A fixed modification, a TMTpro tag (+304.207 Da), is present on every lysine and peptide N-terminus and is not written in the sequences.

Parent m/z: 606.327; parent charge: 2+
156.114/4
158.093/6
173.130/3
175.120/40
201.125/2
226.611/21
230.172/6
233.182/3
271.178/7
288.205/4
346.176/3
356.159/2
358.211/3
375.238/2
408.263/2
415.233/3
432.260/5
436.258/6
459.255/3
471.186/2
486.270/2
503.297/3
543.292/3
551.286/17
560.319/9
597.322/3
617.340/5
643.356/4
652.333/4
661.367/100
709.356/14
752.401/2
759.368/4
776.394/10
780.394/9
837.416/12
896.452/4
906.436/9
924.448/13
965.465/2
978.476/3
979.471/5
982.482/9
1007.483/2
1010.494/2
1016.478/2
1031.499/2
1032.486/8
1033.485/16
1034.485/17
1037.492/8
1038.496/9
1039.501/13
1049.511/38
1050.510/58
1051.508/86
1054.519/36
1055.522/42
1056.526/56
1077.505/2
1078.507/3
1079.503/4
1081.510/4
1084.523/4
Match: MDTGAGSIR 99%
PTMs: only the fixed ones
Theoretical neutral mass: 1210.6301 Da
Bond coverage: 8 of 8
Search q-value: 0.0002
Source protein: ATPase inhibitor, mitochondrial (Atp5if1, O35143)
Location: 33-41
Organism: Mus musculus
Precursor neutral mass: 1210.639 Da
Order not fixed by the main ion series: none
Interpreted peaks: 175.120 y1, 288.205 y2, 375.238 y3, 432.260 y4, 503.297 y5, 560.319 y6, 661.367 y7, 776.394 y8, 436.258 b1, 551.286 b2, 652.333 b3, 709.356 b4, 780.394 b5, 837.416 b6, 924.448 b7, 158.093 y1-NH3, 271.178 y2-NH3, 358.211 y3-NH3, 415.233 y4-NH3, 486.270 y5-NH3, 543.292 y6-NH3, 643.356 y7-H2O, 759.368 y8-NH3, 906.436 b7-H2O, 408.263 a1, 752.401 a5, 896.452 a7, 597.322 precursor-H2O^2

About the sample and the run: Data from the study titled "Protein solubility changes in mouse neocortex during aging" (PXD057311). In terms of species, the sample is from Mus musculus. Protein digestion was performed with trypsin. Spectra from Orbitrap Exploris 480, fragmentation method HCD.